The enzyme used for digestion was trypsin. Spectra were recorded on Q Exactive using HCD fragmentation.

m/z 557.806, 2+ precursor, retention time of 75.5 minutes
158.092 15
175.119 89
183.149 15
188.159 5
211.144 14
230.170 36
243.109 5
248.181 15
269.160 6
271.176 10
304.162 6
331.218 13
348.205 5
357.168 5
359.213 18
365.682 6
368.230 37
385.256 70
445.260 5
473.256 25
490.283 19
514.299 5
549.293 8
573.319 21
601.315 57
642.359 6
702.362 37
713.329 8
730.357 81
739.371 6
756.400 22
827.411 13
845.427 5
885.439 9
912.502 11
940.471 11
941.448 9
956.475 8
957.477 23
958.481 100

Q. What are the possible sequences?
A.
1) [TMT6plex]-ENQEPLR - 0.99

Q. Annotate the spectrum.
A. 175.119 y1, 385.256 y3, 514.299 y4, 642.359 y5, 756.400 y6, 359.213 b1, 473.256 b2, 601.315 b3, 730.357 b4, 827.411 b5, 158.092 y1-NH3, 271.176 y2-NH3, 368.230 y3-NH3, 739.371 y6-NH3, 713.329 b4-NH3, 331.218 a1, 445.260 a2, 573.319 a3, 702.362 a4, 549.293 parent-NH3++, 183.149 internal PL-CO, 211.144 internal PL, 243.109 internal NQ, 230.170 tag ion

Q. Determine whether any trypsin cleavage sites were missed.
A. No, none.

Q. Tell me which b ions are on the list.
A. b1, b2, b3, b4 and b5.

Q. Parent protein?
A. Nestin (NES, P48681), residues 673 to 679.